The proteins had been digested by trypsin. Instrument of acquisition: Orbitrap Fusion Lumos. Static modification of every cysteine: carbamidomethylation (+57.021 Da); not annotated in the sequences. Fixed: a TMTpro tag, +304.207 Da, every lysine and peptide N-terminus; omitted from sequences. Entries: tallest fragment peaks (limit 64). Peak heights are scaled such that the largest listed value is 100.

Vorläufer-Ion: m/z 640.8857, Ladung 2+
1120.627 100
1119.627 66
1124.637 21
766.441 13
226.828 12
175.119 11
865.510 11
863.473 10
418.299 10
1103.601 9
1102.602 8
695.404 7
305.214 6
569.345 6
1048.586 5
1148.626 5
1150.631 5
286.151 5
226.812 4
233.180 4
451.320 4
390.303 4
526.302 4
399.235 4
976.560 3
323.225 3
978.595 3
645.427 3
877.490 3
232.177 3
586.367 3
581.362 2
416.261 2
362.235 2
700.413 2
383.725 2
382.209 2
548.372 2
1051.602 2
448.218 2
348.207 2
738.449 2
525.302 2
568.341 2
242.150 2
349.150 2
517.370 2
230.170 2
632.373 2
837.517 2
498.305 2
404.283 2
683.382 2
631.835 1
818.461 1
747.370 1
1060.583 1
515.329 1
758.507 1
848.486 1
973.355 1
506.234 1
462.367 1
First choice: IYNAVLQR [0.99]
PTMs: only the fixed ones
Precursor mass error: -0.4 ppm
Cleavages seen: 7 of 7
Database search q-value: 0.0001
Peaks accounted for:
1120.627 100 (unassigned)
1119.627 66 (unassigned)
1124.637 21 (unassigned)
766.441 13 (b4)
226.828 12 (unassigned)
175.119 11 (y1)
865.510 11 (b5)
863.473 10 (y7)
418.299 10 (b1)
1103.601 9 (unassigned)
1102.602 8 (unassigned)
695.404 7 (b3)
305.214 6 (whole tag)
569.345 6 (y5-NH3)
1048.586 5 (unassigned)
1148.626 5 (unassigned)
1150.631 5 (unassigned)
286.151 5 (y2-NH3)
226.812 4 (unassigned)
233.180 4 (unassigned)
451.320 4 (unassigned)
390.303 4 (a1)
526.302 4 (unassigned)
399.235 4 (y3-NH3)
976.560 3 (unassigned)
323.225 3 (unassigned)
978.595 3 (b6)
645.427 3 (unassigned)
877.490 3 (unassigned)
232.177 3 (unassigned)
586.367 3 (y5)
581.362 2 (b2)
416.261 2 (y3)
362.235 2 (unassigned)
700.413 2 (y6)
383.725 2 (unassigned)
382.209 2 (unassigned)
548.372 2 (unassigned)
1051.602 2 (unassigned)
448.218 2 (int YNAV)
348.207 2 (unassigned)
738.449 2 (a4)
525.302 2 (unassigned)
568.341 2 (unassigned)
242.150 2 (unassigned)
349.150 2 (int YNA)
517.370 2 (unassigned)
230.170 2 (unassigned)
632.373 2 (precursor-NH3^2)
837.517 2 (a5)
498.305 2 (y4-NH3)
404.283 2 (unassigned)
683.382 2 (y6-NH3)
631.835 1 (unassigned)
818.461 1 (unassigned)
747.370 1 (unassigned)
1060.583 1 (unassigned)
515.329 1 (y4)
758.507 1 (unassigned)
848.486 1 (b5-NH3)
973.355 1 (unassigned)
506.234 1 (unassigned)
462.367 1 (unassigned)